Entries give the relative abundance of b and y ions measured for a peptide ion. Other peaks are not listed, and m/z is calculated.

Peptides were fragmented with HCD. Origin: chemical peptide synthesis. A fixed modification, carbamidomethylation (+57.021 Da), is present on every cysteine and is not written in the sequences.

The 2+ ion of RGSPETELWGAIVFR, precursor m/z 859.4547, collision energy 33
175.119;100 = y1,
214.130;6 = b2,
301.162;7 = b3,
322.187;15 = y2,
421.256;7 = y3,
527.257;34 = b5,
528.759;9 = b9++,
557.270;42 = b10++,
592.788;19 = b11++,
662.398;8 = y6,
757.348;35 = b7,
848.478;17 = y7,
870.432;33 = b8,
961.562;41 = y8,
1056.511;16 = b9,
1113.532;9 = b10,
1184.569;50 = b11,
1191.652;44 = y10,
1297.654;26 = b12,
1396.722;17 = b13,
1417.747;20 = y12,
1543.790;17 = b14,
1561.801;26 = y14

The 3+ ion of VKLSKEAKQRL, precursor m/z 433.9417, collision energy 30
228.171;6 = b2,
308.200;10 = y5++,
341.255;2 = b3,
372.722;2 = y6++,
416.262;5 = y3,
436.769;12 = y7++,
480.285;31 = y8++,
536.827;100 = y9++,
600.875;55 = y10++,
615.394;12 = y5,
744.436;14 = y6,
872.531;3 = y7,
959.563;5 = y8

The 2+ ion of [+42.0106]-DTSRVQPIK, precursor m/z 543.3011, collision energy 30
147.113;40 = y1,
259.092;3 = b2,
260.197;4 = y2,
301.151;2 = b5++,
357.250;41 = y3,
365.180;26 = b6++,
413.706;10 = b7++,
414.259;1 = y7++,
464.782;53 = y8++,
485.308;1 = y4,
502.226;7 = b4,
584.377;2 = y5,
601.294;16 = b5,
729.353;100 = b6,
826.405;1 = b7,
827.510;1 = y7,
928.557;1 = y8,
939.489;24 = b8

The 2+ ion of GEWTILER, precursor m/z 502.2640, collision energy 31
175.119;62 = y1,
187.071;26 = b2,
304.162;16 = y2,
373.151;6 = b3,
409.232;10 = y6++,
417.246;61 = y3,
474.198;5 = b4,
530.330;63 = y4,
631.377;100 = y5,
817.457;53 = y6

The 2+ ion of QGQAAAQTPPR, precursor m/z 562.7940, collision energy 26
175.119;3 = y1,
186.087;11 = b2,
272.172;7 = y2,
314.146;24 = b3,
369.224;100 = y3,
385.183;11 = b4,
406.225;2 = y8++,
456.220;7 = b5,
470.272;40 = y4,
498.765;2 = y10++,
527.257;6 = b6,
598.331;45 = y5,
655.316;4 = b7,
669.368;91 = y6,
740.405;64 = y7,
756.363;9 = b8,
811.442;56 = y8,
939.501;15 = y9,
996.522;10 = y10